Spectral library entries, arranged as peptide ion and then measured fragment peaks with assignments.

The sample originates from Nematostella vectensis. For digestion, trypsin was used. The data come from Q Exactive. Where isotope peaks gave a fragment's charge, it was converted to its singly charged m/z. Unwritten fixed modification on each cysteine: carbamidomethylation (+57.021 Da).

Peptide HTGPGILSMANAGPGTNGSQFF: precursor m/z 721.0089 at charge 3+
155.082; 13
159.092; 26
159.112; 8
166.086; 23 (y1)
175.119; 3
183.113; 5
186.087; 6
187.087; 3
196.145; 3
197.128; 5
201.123; 5
203.103; 6
204.113; 3
205.098; 3
214.155; 8
215.139; 4
224.139; 4
228.134; 5
230.112; 9
231.095; 10
231.119; 5
238.119; 4
239.114; 8 (b2)
242.150; 13
242.186; 10
243.134; 3
244.093; 3
249.160; 6
276.134; 8
294.141; 7
297.126; 12
298.118; 7
302.150; 25
313.154; 36 (y2)
315.145; 25
354.149; 5
370.169; 5 (int(PGTN))
406.200; 7
410.218; 3
411.202; 6
427.194; 6 (int(PGTNG))
428.231; 11
446.171; 10
451.201; 100
463.197; 8
480.226; 12
531.258; 4
538.278; 3
539.260; 4
540.269; 5 (b11^2+)
545.287; 11 (b6-H2O)
553.241; 3
556.292; 5
563.293; 29 (b6)
588.279; 3
595.803; 4
607.252; 3
624.273; 7
625.264; 4
642.283; 10
658.365; 4 (b7-H2O)
664.275; 3
676.378; 23 (b7)
681.290; 8
699.301; 5
703.358; 15
745.401; 41 (b8-H2O)
755.364; 4
763.410; 19 (b8)
763.416; 9
771.351; 3
772.338; 4
789.353; 3
817.397; 4 (b18^2+)
826.335; 6
828.371; 5
876.433; 8
876.441; 9 (b9-H2O)
894.451; 16 (b9)
937.427; 5
947.479; 4 (b10-H2O)
954.426; 16 (y9)
965.486; 24 (b10)
1011.453; 7 (y10)
1012.430; 9
1069.590; 5
1079.530; 13 (b11)
1099.450; 11
1132.556; 20 (b12-H2O)
1150.567; 40 (b12)
1189.571; 4 (b13-H2O)
1190.562; 5 (b13-NH3)
1207.587; 30 (b13)
1212.535; 7
1256.554; 24
1615.775; 8 (b18-H2O)
1702.798; 4 (b19-H2O)
1716.838; 9
1885.927; 6
1972.979; 25
Chance of being right: 0.98